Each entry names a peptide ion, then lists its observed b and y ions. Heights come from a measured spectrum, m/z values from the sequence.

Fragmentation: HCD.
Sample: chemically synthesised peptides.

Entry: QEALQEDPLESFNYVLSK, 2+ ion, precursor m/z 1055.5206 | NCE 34
147.1128 | 28 [y1]
234.1448 | 49 [y2]
258.1085 | 82 [b2]
329.1456 | 100 [b3]
347.2289 | 48 [y3]
442.2296 | 19 [b4]
446.2973 | 23 [y4]
609.3607 | 18 [y5]
723.4036 | 24 [y6]
870.4720 | 17 [y7]
957.5040 | 38 [y8]
1086.5466 | 20 [y9]
1296.6835 | 90 [y11]
1411.7103 | 24 [y12]
1540.7529 | 16 [y13]

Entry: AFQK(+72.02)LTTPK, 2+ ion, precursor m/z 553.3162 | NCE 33
147.1128 | 20 [y1]
219.1128 | 31 [b2]
244.1656 | 100 [y2]
345.2133 | 49 [y3]
347.1714 | 17 [b3]
444.2635 | 12 [y7++]
446.2609 | 35 [y4]
517.7977 | 10 [y8++]
547.2875 | 13 [b4]
559.3450 | 57 [y5]
660.3715 | 4 [b5]
759.4611 | 82 [y6]
887.5197 | 81 [y7]
1034.5880 | 5 [y8]

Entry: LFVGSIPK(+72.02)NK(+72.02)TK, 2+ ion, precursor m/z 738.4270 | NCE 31
147.1128 | 2 [y1]
248.1605 | 3 [y2]
261.1598 | 47 [b2]
360.2282 | 5 [b3]
430.2478 | 15 [y6++]
448.2766 | 2 [y3]
486.7899 | 2 [y7++]
504.2816 | 4 [b5]
530.3058 | 1 [y8++]
562.3195 | 11 [y4]
617.3657 | 1 [b6]
665.3743 | 1 [b11++]
762.4356 | 4 [y5]
859.4883 | 100 [y6]
972.5724 | 9 [y7]
1059.6045 | 4 [y8]
1116.6259 | 28 [y9]
1215.6943 | 12 [y10]

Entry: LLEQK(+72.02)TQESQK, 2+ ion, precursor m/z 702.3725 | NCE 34
147.1128 | 15 [y1]
227.1754 | 64 [b2]
275.1714 | 9 [y2]
356.2180 | 11 [b3]
362.2034 | 45 [y3]
460.7378 | 4 [y7++]
484.2766 | 5 [b4]
491.2460 | 33 [y4]
524.7671 | 6 [y8++]
589.2884 | 1 [y9++]
619.3046 | 30 [y5]
645.8304 | 3 [y10++]
684.3926 | 5 [b5]
720.3522 | 100 [y6]
920.4683 | 71 [y7]
1042.5415 | 1 [b8]
1048.5270 | 39 [y8]
1177.5696 | 81 [y9]
1290.6536 | 10 [y10]

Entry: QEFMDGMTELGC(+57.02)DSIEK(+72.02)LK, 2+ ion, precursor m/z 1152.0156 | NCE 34
147.1128 | 63 [y1]
258.1085 | 100 [b2]
260.1969 | 36 [y2]
405.1768 | 67 [b3]
460.3130 | 68 [y3]
589.3555 | 68 [y4]

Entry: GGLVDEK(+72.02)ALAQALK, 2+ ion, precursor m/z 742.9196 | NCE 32
115.0502 | 29 [b2]
147.1128 | 48 [y1]
228.1343 | 100 [b3]
260.1969 | 41 [y2]
327.2027 | 7 [b4]
331.2340 | 26 [y3]
386.1978 | 4 [b7++]
442.2296 | 8 [b5]
457.7871 | 2 [y8++]
459.2926 | 11 [y4]
478.2584 | 8 [b9++]
530.3297 | 19 [y5]
571.2722 | 3 [b6]
629.3561 | 14 [y11++]
643.4138 | 33 [y6]
714.4089 | 3 [y13++]
714.4509 | 41 [y7]
771.3883 | 6 [b7]
914.5670 | 17 [y8]
955.5095 | 1 [b9]
1026.5466 | 11 [b10]
1043.6095 | 15 [y9]
1158.6365 | 79 [y10]
1225.6423 | 3 [b12]
1257.7048 | 23 [y11]
1338.7263 | 1 [b13]

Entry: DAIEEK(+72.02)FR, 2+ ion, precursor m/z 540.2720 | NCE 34
175.1190 | 56 [y1]
187.0713 | 51 [b2]
300.1554 | 17 [b3]
322.1874 | 20 [y2]
522.3035 | 36 [y3]
651.3461 | 71 [y4]
780.3887 | 100 [y5]
893.4727 | 11 [y6]

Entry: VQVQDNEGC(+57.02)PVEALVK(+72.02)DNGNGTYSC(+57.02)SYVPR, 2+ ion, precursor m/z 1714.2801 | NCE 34
175.1190 | 18 [y1]
228.1343 | 42 [b2]
272.1717 | 100 [y2]
327.2027 | 17 [b3]
371.2401 | 19 [y3]
534.3035 | 13 [y4]
621.3355 | 12 [y5]
813.3737 | 15 [b7]
1189.5306 | 9 [y10]